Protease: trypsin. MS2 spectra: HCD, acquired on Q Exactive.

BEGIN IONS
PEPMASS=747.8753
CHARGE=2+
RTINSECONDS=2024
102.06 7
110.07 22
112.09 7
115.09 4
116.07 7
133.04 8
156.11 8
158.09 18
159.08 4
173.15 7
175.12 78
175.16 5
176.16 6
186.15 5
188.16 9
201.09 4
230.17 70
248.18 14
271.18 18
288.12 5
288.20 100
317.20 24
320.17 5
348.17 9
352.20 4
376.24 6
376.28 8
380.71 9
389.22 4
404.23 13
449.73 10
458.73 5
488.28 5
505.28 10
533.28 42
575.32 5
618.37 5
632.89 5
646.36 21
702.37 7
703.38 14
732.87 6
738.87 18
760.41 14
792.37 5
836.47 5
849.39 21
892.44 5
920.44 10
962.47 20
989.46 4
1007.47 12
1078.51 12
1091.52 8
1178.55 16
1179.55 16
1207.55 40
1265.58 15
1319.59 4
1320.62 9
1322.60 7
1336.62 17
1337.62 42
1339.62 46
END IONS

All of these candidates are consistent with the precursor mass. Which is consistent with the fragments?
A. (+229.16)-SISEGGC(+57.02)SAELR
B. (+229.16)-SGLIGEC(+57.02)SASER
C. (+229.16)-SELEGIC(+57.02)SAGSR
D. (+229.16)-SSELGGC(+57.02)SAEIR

Choice D ((+229.16)-SSELGGC(+57.02)SAEIR).

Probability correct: 99%
What each peak is:
m/z 175.12: y1 +R
m/z 288.20: y2 +I
m/z 488.28: y4 +AE
m/z 575.32: y5 +S
m/z 792.37: y7 +GC(+57.02)
m/z 849.39: y8 +G
m/z 962.47: y9 +L
m/z 1091.52: y10 +E
m/z 1178.55: y11 +S
m/z 317.20: b1 +(+229.16)-S
m/z 404.23: b2 +S
m/z 533.28: b3 +E
m/z 646.36: b4 +L
m/z 703.38: b5 +G
m/z 760.41: b6 +G
m/z 920.44: b7 +C(+57.02)
m/z 1007.47: b8 +S
m/z 1078.51: b9 +A
m/z 1207.55: b10 +E
m/z 158.09: y1-NH3
m/z 271.18: y2-NH3
m/z 989.46: b8-H2O
m/z 376.24: a2
m/z 505.28: a3
m/z 618.37: a4
m/z 892.44: a7
m/z 1179.55: a10
m/z 738.87: p-H2O 2+
m/z 159.08: internal-SA
m/z 201.09: internal-AE
m/z 288.12: internal-SAE
m/z 102.06: imm(E)
m/z 112.09: imm(R-NH3)
m/z 133.04: imm(C(cam))
m/z 230.17: whole tag